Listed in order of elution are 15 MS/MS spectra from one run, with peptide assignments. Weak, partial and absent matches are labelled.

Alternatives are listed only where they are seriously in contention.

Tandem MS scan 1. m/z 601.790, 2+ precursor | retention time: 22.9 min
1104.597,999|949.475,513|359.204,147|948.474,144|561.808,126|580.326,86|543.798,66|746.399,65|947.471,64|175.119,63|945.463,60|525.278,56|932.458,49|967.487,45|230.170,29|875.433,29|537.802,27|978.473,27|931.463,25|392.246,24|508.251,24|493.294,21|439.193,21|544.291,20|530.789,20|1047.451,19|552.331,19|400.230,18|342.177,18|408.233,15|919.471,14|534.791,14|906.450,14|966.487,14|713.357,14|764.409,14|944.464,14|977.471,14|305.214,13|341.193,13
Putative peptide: (tmtpro)-STSPS(ph)PSR
Estimated confidence: 98%
Other possibilities: -
Annotated peaks:
1104.597,999 = ?|949.475,513 = ?|359.204,147 = y3|948.474,144 = ?|561.808,126 = ?|580.326,86 = b3|543.798,66 = ?|746.399,65 = b5-H3PO4|947.471,64 = ?|175.119,63 = y1|945.463,60 = ?|525.278,56 = y5-H3PO4|932.458,49 = ?|967.487,45 = ?|230.170,29 = ?|875.433,29 = ?|537.802,27 = ?|978.473,27 = ?|931.463,25 = ?|392.246,24 = b1|508.251,24 = ?|493.294,21 = b2|439.193,21 = ?|544.291,20 = ?|530.789,20 = ?|1047.451,19 = ?|552.331,19 = a3|400.230,18 = ?|342.177,18 = y3-NH3|408.233,15 = ?|919.471,14 = ?|534.791,14 = ?|906.450,14 = ?|966.487,14 = ?|713.357,14 = y7-H3PO4|764.409,14 = ?|944.464,14 = ?|977.471,14 = ?|305.214,13 = cleaved tag|341.193,13 = y3-H2O

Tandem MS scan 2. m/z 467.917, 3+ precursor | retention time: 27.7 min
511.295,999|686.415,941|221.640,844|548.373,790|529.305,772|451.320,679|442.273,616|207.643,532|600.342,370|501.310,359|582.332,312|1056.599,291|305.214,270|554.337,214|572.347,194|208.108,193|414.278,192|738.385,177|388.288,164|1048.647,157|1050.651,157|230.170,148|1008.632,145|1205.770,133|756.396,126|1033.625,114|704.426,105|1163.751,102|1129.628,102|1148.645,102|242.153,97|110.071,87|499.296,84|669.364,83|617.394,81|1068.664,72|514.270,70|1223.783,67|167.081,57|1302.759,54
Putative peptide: (tmtpro)-HSASS(ph)PK(tmtpro)
Estimated confidence: 95%
Other possibilities: -
Annotated peaks:
511.295,999 = b2-H2O|686.415,941 = ?|221.640,844 = b1^2|548.373,790 = y2|529.305,772 = b2|451.320,679 = y1|442.273,616 = b1|207.643,532 = ?|600.342,370 = b3|501.310,359 = a2|582.332,312 = b3-H2O|1056.599,291 = ?|305.214,270 = cleaved tag|554.337,214 = ?|572.347,194 = a3|208.108,193 = ?|414.278,192 = a1|738.385,177 = ?|388.288,164 = ?|1048.647,157 = ?|1050.651,157 = ?|230.170,148 = ?|1008.632,145 = ?|1205.770,133 = ?|756.396,126 = b5-H3PO4|1033.625,114 = ?|704.426,105 = y4-H3PO4|1163.751,102 = ?|1129.628,102 = ?|1148.645,102 = ?|242.153,97 = ?|110.071,87 = imm. H|499.296,84 = ?|669.364,83 = b4-H2O|617.394,81 = y3-H3PO4|1068.664,72 = ?|514.270,70 = ?|1223.783,67 = ?|167.081,57 = ?|1302.759,54 = ?

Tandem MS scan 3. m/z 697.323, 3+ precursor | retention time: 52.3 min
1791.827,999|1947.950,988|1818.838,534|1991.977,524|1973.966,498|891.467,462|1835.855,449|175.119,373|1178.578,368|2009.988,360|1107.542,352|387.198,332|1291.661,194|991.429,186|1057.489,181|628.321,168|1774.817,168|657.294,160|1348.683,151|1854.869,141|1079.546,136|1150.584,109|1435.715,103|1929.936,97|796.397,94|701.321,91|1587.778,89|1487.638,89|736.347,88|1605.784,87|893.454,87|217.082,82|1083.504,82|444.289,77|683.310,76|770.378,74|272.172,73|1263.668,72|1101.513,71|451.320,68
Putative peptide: (tmtpro)-RPSMDSEALGSTS(ph)PDR
Estimated confidence: 80%
Other possibilities: (tmtpro)-RPSMDSEALGST(ph)SPDR - 10%; (tmtpro)-RPSMDSEALGS(ph)TSPDR - 5%
Annotated peaks for the first candidate:
1791.827,999 = ?|1947.950,988 = ?|1818.838,534 = ?|1991.977,524 = ?|1973.966,498 = ?|891.467,462 = b5|1835.855,449 = ?|175.119,373 = y1|1178.578,368 = b8|2009.988,360 = ?|1107.542,352 = b7|387.198,332 = y3|1291.661,194 = b9|991.429,186 = ?|1057.489,181 = ?|628.321,168 = ?|1774.817,168 = ?|657.294,160 = ?|1348.683,151 = b10|1854.869,141 = ?|1079.546,136 = a7|1150.584,109 = a8|1435.715,103 = b11|1929.936,97 = ?|796.397,94 = ?|701.321,91 = y7-H3PO4|1587.778,89 = ?|1487.638,89 = ?|736.347,88 = ?|1605.784,87 = b13-H3PO4|893.454,87 = ?|217.082,82 = ?|1083.504,82 = ?|444.289,77 = ?|683.310,76 = ?|770.378,74 = ?|272.172,73 = ?|1263.668,72 = a9|1101.513,71 = y11-H3PO4|451.320,68 = ?

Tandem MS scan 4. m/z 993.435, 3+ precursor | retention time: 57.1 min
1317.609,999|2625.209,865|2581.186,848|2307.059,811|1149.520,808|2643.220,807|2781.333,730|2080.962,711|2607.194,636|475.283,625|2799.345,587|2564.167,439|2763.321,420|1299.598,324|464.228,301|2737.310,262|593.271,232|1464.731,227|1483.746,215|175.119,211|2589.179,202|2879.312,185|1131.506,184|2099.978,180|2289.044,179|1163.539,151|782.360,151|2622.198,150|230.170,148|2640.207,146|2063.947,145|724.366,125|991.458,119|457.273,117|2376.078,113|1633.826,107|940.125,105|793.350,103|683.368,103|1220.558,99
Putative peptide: (tmtpro)-TS(ph)PEPQRENAS(ph)PAPGTTAEEAMSR
Estimated confidence: 70%
Other possibilities: (tmtpro)-T(ph)SPEPQRENAS(ph)PAPGTTAEEAMSR - 20%
Annotated peaks for the first candidate:
1317.609,999 = y13|2625.209,865 = ?|2581.186,848 = ?|2307.059,811 = ?|1149.520,808 = y11|2643.220,807 = ?|2781.333,730 = ?|2080.962,711 = ?|2607.194,636 = ?|475.283,625 = b2-H3PO4|2799.345,587 = ?|2564.167,439 = ?|2763.321,420 = ?|1299.598,324 = y13-H2O|464.228,301 = y4|2737.310,262 = ?|593.271,232 = y5|1464.731,227 = ?|1483.746,215 = ?|175.119,211 = y1|2589.179,202 = ?|2879.312,185 = ?|1131.506,184 = y11-H2O|2099.978,180 = ?|2289.044,179 = ?|1163.539,151 = b7-NH3|782.360,151 = b11-H3PO4^2|2622.198,150 = ?|230.170,148 = ?|2640.207,146 = ?|2063.947,145 = ?|724.366,125 = ?|991.458,119 = ?|457.273,117 = ?|2376.078,113 = ?|1633.826,107 = ?|940.125,105 = ?|793.350,103 = y7|683.368,103 = ?|1220.558,99 = y12

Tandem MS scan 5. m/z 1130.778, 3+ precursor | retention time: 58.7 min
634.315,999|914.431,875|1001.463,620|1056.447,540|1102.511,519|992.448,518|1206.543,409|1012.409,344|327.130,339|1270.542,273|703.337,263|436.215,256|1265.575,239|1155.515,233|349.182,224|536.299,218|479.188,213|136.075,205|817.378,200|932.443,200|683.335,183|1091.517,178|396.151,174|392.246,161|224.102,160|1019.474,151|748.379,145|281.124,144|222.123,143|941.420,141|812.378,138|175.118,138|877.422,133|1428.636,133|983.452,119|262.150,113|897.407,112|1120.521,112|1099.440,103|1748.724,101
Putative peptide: (tmtpro)-SGSM(ox)EEDVDTS(ph)PGGDYYTSPNS(ph)PTSSSR
Estimated confidence: 85%
Other possibilities: (tmtpro)-SGSM(ox)EEDVDT(ph)SPGGDYYTSPNS(ph)PTSSSR - 10%
Annotated peaks for the first candidate:
634.315,999 = y6|914.431,875 = y9-H3PO4|1001.463,620 = y10-H3PO4|1056.447,540 = b7|1102.511,519 = y11-H3PO4|992.448,518 = b7-CH4SO|1206.543,409 = b9-CH4SO|1012.409,344 = y9|327.130,339 = internal PGGD|1270.542,273 = b9|703.337,263 = y7-H3PO4|436.215,256 = y4|1265.575,239 = y12-H3PO4|1155.515,233 = b8|349.182,224 = y3|536.299,218 = b3|479.188,213 = ?|136.075,205 = imm. Y|817.378,200 = y8-H3PO4|932.443,200 = ?|683.335,183 = b4|1091.517,178 = b8-CH4SO|396.151,174 = ?|392.246,161 = b1|224.102,160 = ?|1019.474,151 = ?|748.379,145 = b5-CH4SO|281.124,144 = ?|222.123,143 = ?|941.420,141 = b6|812.378,138 = b5|175.118,138 = y1|877.422,133 = b6-CH4SO|1428.636,133 = y13-H3PO4|983.452,119 = ?|262.150,113 = y2|897.407,112 = ?|1120.521,112 = ?|1099.440,103 = y10|1748.724,101 = ?

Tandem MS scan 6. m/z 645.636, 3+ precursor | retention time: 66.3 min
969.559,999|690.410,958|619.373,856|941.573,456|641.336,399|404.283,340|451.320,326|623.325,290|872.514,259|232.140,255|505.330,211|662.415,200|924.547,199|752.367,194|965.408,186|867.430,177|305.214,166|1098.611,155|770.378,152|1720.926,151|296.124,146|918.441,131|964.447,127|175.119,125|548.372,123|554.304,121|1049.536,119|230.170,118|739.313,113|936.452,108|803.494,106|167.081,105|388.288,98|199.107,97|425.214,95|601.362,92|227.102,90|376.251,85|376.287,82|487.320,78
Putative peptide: (tmtpro)-VTNAIS(ph)PESS(ph)PGVGR
Estimated confidence: 98%
Other possibilities: -
Annotated peaks:
969.559,999 = b7-H3PO4|690.410,958 = b4|619.373,856 = b3|941.573,456 = ?|641.336,399 = y7-H3PO4|404.283,340 = b1|451.320,326 = ?|623.325,290 = ?|872.514,259 = b6-H3PO4|232.140,255 = y2|505.330,211 = b2|662.415,200 = a4|924.547,199 = ?|752.367,194 = ?|965.408,186 = y9|867.430,177 = y9-H3PO4|305.214,166 = cleaved tag|1098.611,155 = b8-H3PO4|770.378,152 = y8-H3PO4|1720.926,151 = ?|296.124,146 = ?|918.441,131 = ?|964.447,127 = ?|175.119,125 = y1|548.372,123 = ?|554.304,121 = y6-H3PO4|1049.536,119 = b7-H2O|230.170,118 = ?|739.313,113 = y7|936.452,108 = ?|803.494,106 = b5|167.081,105 = ?|388.288,98 = ?|199.107,97 = internal PE-CO|425.214,95 = ?|601.362,92 = b3-H2O|227.102,90 = internal PE|376.251,85 = ?|376.287,82 = a1|487.320,78 = b2-H2O

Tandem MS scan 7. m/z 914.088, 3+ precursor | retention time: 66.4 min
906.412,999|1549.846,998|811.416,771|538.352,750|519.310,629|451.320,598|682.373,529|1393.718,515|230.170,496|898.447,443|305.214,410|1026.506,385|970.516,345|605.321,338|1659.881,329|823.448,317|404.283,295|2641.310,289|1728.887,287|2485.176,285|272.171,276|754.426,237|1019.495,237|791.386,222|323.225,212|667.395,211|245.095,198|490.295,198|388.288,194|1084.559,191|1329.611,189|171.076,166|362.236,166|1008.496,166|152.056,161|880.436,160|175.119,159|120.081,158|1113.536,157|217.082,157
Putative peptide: (tmtpro)-VDYESQSTDTQNFS(ph)SESK(tmtpro)
Estimated confidence: 95%
Other possibilities: -
Annotated peaks:
906.412,999 = ?|1549.846,998 = ?|811.416,771 = b4|538.352,750 = y2|519.310,629 = b2|451.320,598 = y1|682.373,529 = b3|1393.718,515 = ?|230.170,496 = ?|898.447,443 = b5|305.214,410 = cleaved tag|1026.506,385 = b6|970.516,345 = y6-H3PO4|605.321,338 = ?|1659.881,329 = ?|823.448,317 = y5-H3PO4|404.283,295 = b1|2641.310,289 = ?|1728.887,287 = ?|2485.176,285 = ?|272.171,276 = ?|754.426,237 = y4|1019.495,237 = ?|791.386,222 = ?|323.225,212 = ?|667.395,211 = y3|245.095,198 = ?|490.295,198 = ?|388.288,194 = ?|1084.559,191 = y7-H3PO4|1329.611,189 = b9|171.076,166 = ?|362.236,166 = ?|1008.496,166 = b6-H2O|152.056,161 = ?|880.436,160 = b5-H2O|175.119,159 = ?|120.081,158 = imm. F|1113.536,157 = b7|217.082,157 = internal ES

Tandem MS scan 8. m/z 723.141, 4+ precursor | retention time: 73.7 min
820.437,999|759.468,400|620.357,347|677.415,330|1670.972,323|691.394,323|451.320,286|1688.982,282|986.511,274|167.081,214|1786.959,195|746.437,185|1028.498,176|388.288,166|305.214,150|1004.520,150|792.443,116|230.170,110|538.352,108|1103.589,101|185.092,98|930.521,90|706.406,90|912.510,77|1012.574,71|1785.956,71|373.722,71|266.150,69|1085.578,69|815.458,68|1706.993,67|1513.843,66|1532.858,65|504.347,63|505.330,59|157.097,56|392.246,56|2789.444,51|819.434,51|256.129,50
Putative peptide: (tmtpro)-SLDAEPSVPSAAK(tmtpro)PSS(ph)PEK(tmtpro)
Estimated confidence: 99%
Other possibilities: -
Annotated peaks:
820.437,999 = b5|759.468,400 = internal PSAAK(tmtpro)|620.357,347 = b3|677.415,330 = y3|1670.972,323 = ?|691.394,323 = b4|451.320,286 = y1|1688.982,282 = y11-H3PO4|986.511,274 = b7-H2O|167.081,214 = internal PS-H2O|1786.959,195 = y11|746.437,185 = y4-H3PO4|1028.498,176 = y6|388.288,166 = ?|305.214,150 = cleaved tag|1004.520,150 = b7|792.443,116 = a5|230.170,110 = ?|538.352,108 = ?|1103.589,101 = b8|185.092,98 = internal PS|930.521,90 = y6-H3PO4|706.406,90 = ?|912.510,77 = ?|1012.574,71 = ?|1785.956,71 = ?|373.722,71 = y4-H3PO4^2|266.150,69 = ?|1085.578,69 = b8-H2O|815.458,68 = ?|1706.993,67 = ?|1513.843,66 = ?|1532.858,65 = ?|504.347,63 = internal AK(tmtpro)|505.330,59 = b2|157.097,56 = internal PS-CO|392.246,56 = b1|2789.444,51 = ?|819.434,51 = ?|256.129,50 = internal PSA

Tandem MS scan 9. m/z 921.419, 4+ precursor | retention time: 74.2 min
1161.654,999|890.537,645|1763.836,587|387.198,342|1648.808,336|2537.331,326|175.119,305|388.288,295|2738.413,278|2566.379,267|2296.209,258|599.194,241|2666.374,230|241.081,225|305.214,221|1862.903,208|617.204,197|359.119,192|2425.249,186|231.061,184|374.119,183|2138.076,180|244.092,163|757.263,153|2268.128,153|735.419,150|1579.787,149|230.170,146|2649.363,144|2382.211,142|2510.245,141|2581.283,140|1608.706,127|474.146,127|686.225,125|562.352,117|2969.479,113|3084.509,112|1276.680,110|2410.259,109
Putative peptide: (ac)-TDDQDC(cam)AAELEK(tmtpro)VDS(ph)SSEDGVDAK(tmtpro)PDR
Estimated confidence: 60%
Other possibilities: (ac)-TDDQDC(cam)AAELEK(tmtpro)VDSS(ph)SEDGVDAK(tmtpro)PDR - 20%; (ac)-TDDQDC(cam)AAELEK(tmtpro)VDSSS(ph)EDGVDAK(tmtpro)PDR - 15%
Annotated peaks for the first candidate:
1161.654,999 = y8|890.537,645 = y5|1763.836,587 = y14-H3PO4|387.198,342 = y3|1648.808,336 = y13-H3PO4|2537.331,326 = y18-H3PO4|175.119,305 = y1|388.288,295 = ?|2738.413,278 = ?|2566.379,267 = ?|2296.209,258 = ?|599.194,241 = b5-H2O|2666.374,230 = y19-H3PO4|241.081,225 = b2-H2O|305.214,221 = cleaved tag|1862.903,208 = y15-H3PO4|617.204,197 = b5|359.119,192 = internal DDQ|2425.249,186 = ?|231.061,184 = internal DD|374.119,183 = b3|2138.076,180 = ?|244.092,163 = internal DQ|757.263,153 = ?|2268.128,153 = ?|735.419,150 = ?|1579.787,149 = y12|230.170,146 = ?|2649.363,144 = ?|2382.211,142 = ?|2510.245,141 = ?|2581.283,140 = ?|1608.706,127 = ?|474.146,127 = internal DDQD|686.225,125 = ?|562.352,117 = internal EK(tmtpro)|2969.479,113 = ?|3084.509,112 = ?|1276.680,110 = y9|2410.259,109 = ?

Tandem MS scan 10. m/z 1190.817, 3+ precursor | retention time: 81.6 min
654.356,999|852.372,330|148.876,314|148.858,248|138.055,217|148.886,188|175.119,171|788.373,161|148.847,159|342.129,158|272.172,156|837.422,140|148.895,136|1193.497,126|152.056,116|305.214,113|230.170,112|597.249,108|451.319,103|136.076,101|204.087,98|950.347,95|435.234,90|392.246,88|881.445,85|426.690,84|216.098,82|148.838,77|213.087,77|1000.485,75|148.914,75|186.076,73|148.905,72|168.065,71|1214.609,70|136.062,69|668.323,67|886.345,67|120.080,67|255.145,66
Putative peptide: (tmtpro)-SM(ox)ES(ph)DPEDFSDETNTETLYGTS(ph)PPSTPR
Estimated confidence: 75%
Other possibilities: (tmtpro)-SM(ox)ES(ph)DPEDFSDETNTETLYGT(ph)SPPSTPR - 5%
Annotated peaks for the first candidate:
654.356,999 = y6|852.372,330 = b5-H3PO4|148.876,314 = ?|148.858,248 = ?|138.055,217 = ?|148.886,188 = ?|175.119,171 = y1|788.373,161 = ?|148.847,159 = ?|342.129,158 = internal DPE|272.172,156 = y2|837.422,140 = ?|148.895,136 = ?|1193.497,126 = b8-H3PO4|152.056,116 = ?|305.214,113 = cleaved tag|230.170,112 = ?|597.249,108 = ?|451.319,103 = ?|136.076,101 = imm. Y|204.087,98 = ?|950.347,95 = b5|435.234,90 = ?|392.246,88 = b1|881.445,85 = y9-H3PO4|426.690,84 = ?|216.098,82 = internal TN|148.838,77 = ?|213.087,77 = internal DP|1000.485,75 = ?|148.914,75 = ?|186.076,73 = ?|148.905,72 = ?|168.065,71 = ?|1214.609,70 = ?|136.062,69 = ?|668.323,67 = b3|886.345,67 = b5-CH4SO|120.080,67 = imm. F|255.145,66 = y2-NH3

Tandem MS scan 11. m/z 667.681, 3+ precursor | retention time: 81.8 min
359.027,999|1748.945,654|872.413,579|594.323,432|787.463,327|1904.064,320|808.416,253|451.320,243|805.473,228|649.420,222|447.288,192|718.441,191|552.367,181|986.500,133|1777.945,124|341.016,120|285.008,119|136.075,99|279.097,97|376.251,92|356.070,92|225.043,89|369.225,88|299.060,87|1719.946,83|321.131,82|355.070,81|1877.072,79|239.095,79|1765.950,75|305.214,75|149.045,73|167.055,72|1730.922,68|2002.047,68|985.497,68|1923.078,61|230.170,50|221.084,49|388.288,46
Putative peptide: (tmtpro)-AAM(ox)YDIISS(ph)PTK(tmtpro)
Estimated confidence: 90%
Other possibilities: (tmtpro)-AAM(ox)YDIIS(ph)SPTK(tmtpro) - 5%
Annotated peaks for the first candidate:
359.027,999 = ?|1748.945,654 = ?|872.413,579 = b5|594.323,432 = b3|787.463,327 = ?|1904.064,320 = ?|808.416,253 = b5-CH4SO|451.320,243 = y1|805.473,228 = y5-H3PO4|649.420,222 = y3|447.288,192 = b2|718.441,191 = y4-H3PO4|552.367,181 = y2|986.500,133 = ?|1777.945,124 = ?|341.016,120 = ?|285.008,119 = ?|136.075,99 = imm. Y|279.097,97 = ?|376.251,92 = b1|356.070,92 = ?|225.043,89 = ?|369.225,88 = ?|299.060,87 = ?|1719.946,83 = ?|321.131,82 = ?|355.070,81 = ?|1877.072,79 = ?|239.095,79 = ?|1765.950,75 = ?|305.214,75 = cleaved tag|149.045,73 = ?|167.055,72 = ?|1730.922,68 = ?|2002.047,68 = ?|985.497,68 = b6|1923.078,61 = ?|230.170,50 = ?|221.084,49 = ?|388.288,46 = ?

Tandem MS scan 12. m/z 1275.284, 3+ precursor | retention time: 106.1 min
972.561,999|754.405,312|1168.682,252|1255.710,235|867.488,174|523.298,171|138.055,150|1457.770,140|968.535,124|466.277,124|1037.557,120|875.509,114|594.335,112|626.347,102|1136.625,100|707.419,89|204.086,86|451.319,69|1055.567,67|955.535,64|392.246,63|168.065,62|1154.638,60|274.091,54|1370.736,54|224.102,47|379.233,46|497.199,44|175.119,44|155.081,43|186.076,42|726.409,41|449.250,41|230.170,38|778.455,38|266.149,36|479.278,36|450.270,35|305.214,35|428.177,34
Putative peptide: (tmtpro)-SSFQITSVTTDYEGPGS(ph)PGASDSPVPPALAGPPPR
Estimated confidence: 55%
Other possibilities: (tmtpro)-SSFQITSVTT(ph)DYEGPGSPGASDSPVPPALAGPPPR - 15%; (tmtpro)-SSFQITSVT(ph)TDYEGPGSPGASDSPVPPALAGPPPR - 15%; (tmtpro)-SSFQITSVTTDY(ph)EGPGSPGASDSPVPPALAGPPPR - 10%
Annotated peaks for the first candidate:
972.561,999 = y10|754.405,312 = b4|1168.682,252 = y12|1255.710,235 = y13|867.488,174 = b5|523.298,171 = y5|138.055,150 = ?|1457.770,140 = y15|968.535,124 = b6|466.277,124 = y4|1037.557,120 = b7-H2O|875.509,114 = y9|594.335,112 = y6|626.347,102 = b3|1136.625,100 = b8-H2O|707.419,89 = y7|204.086,86 = ?|451.319,69 = ?|1055.567,67 = b7|955.535,64 = y10-NH3|392.246,63 = b1|168.065,62 = ?|1154.638,60 = b8|274.091,54 = ?|1370.736,54 = y14|224.102,47 = ?|379.233,46 = internal PPAL|497.199,44 = ?|175.119,44 = y1|155.081,43 = internal GP|186.076,42 = ?|726.409,41 = a4|449.250,41 = y4-NH3|230.170,38 = ?|778.455,38 = y8|266.149,36 = internal PPA|479.278,36 = b2|450.270,35 = internal PPALA|305.214,35 = cleaved tag|428.177,34 = internal PGASD

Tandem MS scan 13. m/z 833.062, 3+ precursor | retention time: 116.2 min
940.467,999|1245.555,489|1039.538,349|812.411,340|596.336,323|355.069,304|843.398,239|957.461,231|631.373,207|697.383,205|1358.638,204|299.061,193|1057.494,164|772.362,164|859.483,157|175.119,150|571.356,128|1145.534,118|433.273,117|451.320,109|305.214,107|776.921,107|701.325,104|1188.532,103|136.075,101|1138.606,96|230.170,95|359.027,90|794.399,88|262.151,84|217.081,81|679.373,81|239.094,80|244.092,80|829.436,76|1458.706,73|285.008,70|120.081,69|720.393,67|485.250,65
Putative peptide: (tmtpro)-SGS(ph)IVELLAGGGSSC(cam)S(ph)PVLSR
Estimated confidence: 40%
Other possibilities: (tmtpro)-S(ph)GSIVELLAGGGSSC(cam)S(ph)PVLSR - 20%; (tmtpro)-SGS(ph)IVELLAGGGSS(ph)C(cam)SPVLSR - 10%; (tmtpro)-SGS(ph)IVELLAGGGS(ph)SC(cam)SPVLSR - 10%
Annotated peaks for the first candidate:
940.467,999 = ?|1245.555,489 = ?|1039.538,349 = ?|812.411,340 = ?|596.336,323 = ?|355.069,304 = ?|843.398,239 = ?|957.461,231 = b6|631.373,207 = b4-H3PO4|697.383,205 = ?|1358.638,204 = ?|299.061,193 = ?|1057.494,164 = ?|772.362,164 = ?|859.483,157 = b6-H3PO4|175.119,150 = y1|571.356,128 = y5|1145.534,118 = y12-H3PO4|433.273,117 = ?|451.320,109 = ?|305.214,107 = cleaved tag|776.921,107 = ?|701.325,104 = ?|1188.532,103 = ?|136.075,101 = ?|1138.606,96 = ?|230.170,95 = ?|359.027,90 = ?|794.399,88 = ?|262.151,84 = y2|217.081,81 = ?|679.373,81 = ?|239.094,80 = ?|244.092,80 = ?|829.436,76 = ?|1458.706,73 = ?|285.008,70 = ?|120.081,69 = ?|720.393,67 = ?|485.250,65 = ?
Probably co-isolated: (tmtpro)-AGYTDQVVIGMDVAASEFYR (3+, m/z 832.75): b2 433.273, y3 485.250, b3 596.336, b4 697.383, y5 701.325, y6 772.362, b5 812.411, y7 843.398, b6 940.467, b7 1039.538, y9 1057.494, b8 1138.606, y10 1188.532, y11 1245.555, y12 1358.638

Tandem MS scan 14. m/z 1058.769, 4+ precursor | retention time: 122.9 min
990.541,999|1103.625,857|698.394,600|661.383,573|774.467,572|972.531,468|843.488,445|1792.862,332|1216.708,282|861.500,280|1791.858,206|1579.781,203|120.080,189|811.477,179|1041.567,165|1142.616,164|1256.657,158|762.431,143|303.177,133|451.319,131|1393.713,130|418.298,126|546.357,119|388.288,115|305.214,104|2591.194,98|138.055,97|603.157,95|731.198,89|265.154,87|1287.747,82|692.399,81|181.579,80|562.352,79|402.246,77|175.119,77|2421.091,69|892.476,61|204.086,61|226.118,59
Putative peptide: (tmtpro)-LQDISELLATGVGLSDS(ph)EVEPDGEHNTTELPQAVAGR
Estimated confidence: 40%
Other possibilities: (tmtpro)-LQDISELLATGVGLS(ph)DSEVEPDGEHNTTELPQAVAGR - 35%; (tmtpro)-LQDISELLAT(ph)GVGLSDSEVEPDGEHNTTELPQAVAGR - 20%
Annotated peaks for the first candidate:
990.541,999 = b6|1103.625,857 = b7|698.394,600 = y7|661.383,573 = b3|774.467,572 = b4|972.531,468 = b6-H2O|843.488,445 = b5-H2O|1792.862,332 = y17 isotope|1216.708,282 = b8|861.500,280 = b5|1791.858,206 = y17|1579.781,203 = y15|120.080,189 = ?|811.477,179 = y8|1041.567,165 = y10|1142.616,164 = y11|1256.657,158 = y12|762.431,143 = ?|303.177,133 = y3|451.319,131 = ?|1393.713,130 = y13|418.298,126 = b1|546.357,119 = b2|388.288,115 = ?|305.214,104 = cleaved tag|2591.194,98 = ?|138.055,97 = ?|603.157,95 = ?|731.198,89 = ?|265.154,87 = ?|1287.747,82 = b9|692.399,81 = ?|181.579,80 = ?|562.352,79 = ?|402.246,77 = y4|175.119,77 = y1|2421.091,69 = ?|892.476,61 = ?|204.086,61 = ?|226.118,59 = internal PQ

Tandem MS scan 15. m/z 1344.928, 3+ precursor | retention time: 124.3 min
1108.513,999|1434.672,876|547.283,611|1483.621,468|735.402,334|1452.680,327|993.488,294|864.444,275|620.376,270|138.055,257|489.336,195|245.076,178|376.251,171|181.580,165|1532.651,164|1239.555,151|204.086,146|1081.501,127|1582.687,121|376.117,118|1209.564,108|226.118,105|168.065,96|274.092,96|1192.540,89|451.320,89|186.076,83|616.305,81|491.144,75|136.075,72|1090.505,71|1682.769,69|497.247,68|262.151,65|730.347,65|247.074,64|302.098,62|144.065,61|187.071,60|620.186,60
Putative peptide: (tmtpro)-ALMDEEDMEDVVDADEYLIPQQGFFNS(ph)PSTSR
Estimated confidence: 99%
Other possibilities: -
Annotated peaks:
1108.513,999 = b7|1434.672,876 = y13-H3PO4|547.283,611 = y5|1483.621,468 = b10|735.402,334 = b4|1452.680,327 = ?|993.488,294 = b6|864.444,275 = b5|620.376,270 = b3|138.055,257 = ?|489.336,195 = b2|245.076,178 = internal DE|376.251,171 = b1|181.580,165 = ?|1532.651,164 = y13|1239.555,151 = b8|204.086,146 = ?|1081.501,127 = y10-H3PO4|1582.687,121 = b11|376.117,118 = internal MDE|1209.564,108 = y11-H3PO4|226.118,105 = internal PQ|168.065,96 = ?|274.092,96 = ?|1192.540,89 = ?|451.320,89 = ?|186.076,83 = ?|616.305,81 = y6-H3PO4|491.144,75 = internal DMED|136.075,72 = imm. Y|1090.505,71 = b7-H2O|1682.769,69 = ?|497.247,68 = ?|262.151,65 = y2|730.347,65 = y7-H3PO4|247.074,64 = internal MD|302.098,62 = internal DAD|144.065,61 = ?|187.071,60 = internal DA|620.186,60 = ?

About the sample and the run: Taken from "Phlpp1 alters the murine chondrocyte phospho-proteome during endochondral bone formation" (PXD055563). Organism(s): Mus musculus. Sample details: material: chondrocytes; extract: phosphopeptide enriched (Fe-NTA); fraction: 10. The digest was prepared with trypsin. Instrument = Orbitrap Fusion Lumos.